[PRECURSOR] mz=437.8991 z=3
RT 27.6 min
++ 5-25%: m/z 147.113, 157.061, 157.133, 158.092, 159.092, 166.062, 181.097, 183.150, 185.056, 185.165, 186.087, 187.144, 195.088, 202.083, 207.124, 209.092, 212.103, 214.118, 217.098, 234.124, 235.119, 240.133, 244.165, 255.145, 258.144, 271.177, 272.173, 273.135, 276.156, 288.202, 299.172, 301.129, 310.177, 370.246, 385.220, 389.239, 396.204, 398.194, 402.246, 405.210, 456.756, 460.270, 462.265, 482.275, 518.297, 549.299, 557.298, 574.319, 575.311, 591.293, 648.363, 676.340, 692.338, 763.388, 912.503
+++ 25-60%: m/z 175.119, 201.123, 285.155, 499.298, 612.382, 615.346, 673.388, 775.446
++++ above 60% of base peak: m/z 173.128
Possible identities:
1) SNTPHYLPNLR 0.99
PTMs: none | Theoretical neutral mass: 1310.6731 Da | Error: +1.8 ppm | Explained intensity: 28% | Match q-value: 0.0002 | Neutral mass: 1310.675 Da | Specificity: one end was not made by the enzyme | Order not fixed by the main ion series: S1-N2, T3-P4
Identified fragments:
ion	m/z
y4	499.30
y6	775.45
y1	175.12
y5	612.38
y4-NH3	482.28
y7	912.50
y1-NH3	158.09
y3	402.25
b2	202.08
b7-H2O^2	398.19
y7^2	456.76
y2	288.20
b2-NH3	185.06
y2-NH3	271.18
y3-NH3	385.22

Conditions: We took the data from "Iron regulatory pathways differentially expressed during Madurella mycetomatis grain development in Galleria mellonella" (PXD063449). Organism(s): Madurella mycetomatis. Experimental condition: strain: MM55; material: mycelia; treatment: iron limitation; time: 7 days; medium: iron-deplete yeast nitrogen base with glucose and glutamine, pH 6.5; extract: SDS lysate, FASP tryptic digest. Protein cleavage by trypsin. The instrument in this experiment was Q Exactive; ions were fragmented by HCD.